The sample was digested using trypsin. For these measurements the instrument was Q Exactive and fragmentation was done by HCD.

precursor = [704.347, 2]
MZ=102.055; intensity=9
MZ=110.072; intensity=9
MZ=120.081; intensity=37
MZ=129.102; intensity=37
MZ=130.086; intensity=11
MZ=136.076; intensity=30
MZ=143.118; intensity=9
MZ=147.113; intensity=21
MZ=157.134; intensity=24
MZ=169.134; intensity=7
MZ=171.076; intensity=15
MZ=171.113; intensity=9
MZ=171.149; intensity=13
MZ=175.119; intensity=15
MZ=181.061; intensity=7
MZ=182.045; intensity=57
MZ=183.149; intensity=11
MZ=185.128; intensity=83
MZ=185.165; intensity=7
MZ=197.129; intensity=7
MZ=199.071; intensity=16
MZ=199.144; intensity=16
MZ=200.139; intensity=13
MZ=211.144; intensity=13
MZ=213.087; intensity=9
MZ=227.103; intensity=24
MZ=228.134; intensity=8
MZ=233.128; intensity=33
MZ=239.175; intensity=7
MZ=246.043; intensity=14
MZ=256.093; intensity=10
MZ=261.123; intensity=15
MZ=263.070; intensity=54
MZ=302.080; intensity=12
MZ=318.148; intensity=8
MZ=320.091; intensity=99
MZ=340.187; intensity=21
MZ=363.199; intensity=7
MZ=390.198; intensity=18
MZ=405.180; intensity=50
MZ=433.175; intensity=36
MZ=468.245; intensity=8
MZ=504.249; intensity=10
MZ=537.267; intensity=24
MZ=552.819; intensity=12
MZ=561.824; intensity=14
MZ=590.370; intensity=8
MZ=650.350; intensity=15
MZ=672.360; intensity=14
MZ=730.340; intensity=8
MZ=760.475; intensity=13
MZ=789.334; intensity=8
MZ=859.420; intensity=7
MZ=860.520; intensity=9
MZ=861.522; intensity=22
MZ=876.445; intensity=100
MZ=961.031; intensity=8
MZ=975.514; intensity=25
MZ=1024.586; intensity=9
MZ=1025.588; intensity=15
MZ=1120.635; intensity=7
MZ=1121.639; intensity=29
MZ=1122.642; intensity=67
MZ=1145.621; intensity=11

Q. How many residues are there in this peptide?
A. Number of residues: 12.

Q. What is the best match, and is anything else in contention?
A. DM[+15.9949]GLVPEIFNEK
Conf.: 99%

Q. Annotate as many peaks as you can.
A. 102.055 imm. E, 120.081 imm. F, 129.102 y1-H2O, 130.086 y1-NH3, 147.113 y1, 199.071 b2-CH4SO, 256.093 b3-CH4SO, 263.070 b2, 302.080 b3-H2O, 318.148 int(M[+15.9949]GL), 320.091 b3, 340.187 int(PEI), 390.198 y3, 405.180 a4, 433.175 b4, 468.245 b5-CH4SO, 504.249 int(EIFN), 537.267 y4, 650.350 y5, 730.340 int(PEIFNE), 859.420 y7-NH3, 876.445 y7, 975.514 y8, 1145.621 y10

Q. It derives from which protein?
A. Amidophosphoribosyltransferase (purF, A3DEV2, Acetivibrio thermocellus), residues 78 to 89.

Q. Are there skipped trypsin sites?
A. Zero.

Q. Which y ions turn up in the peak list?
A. y1, y3, y4, y5, y7, y8 and y10.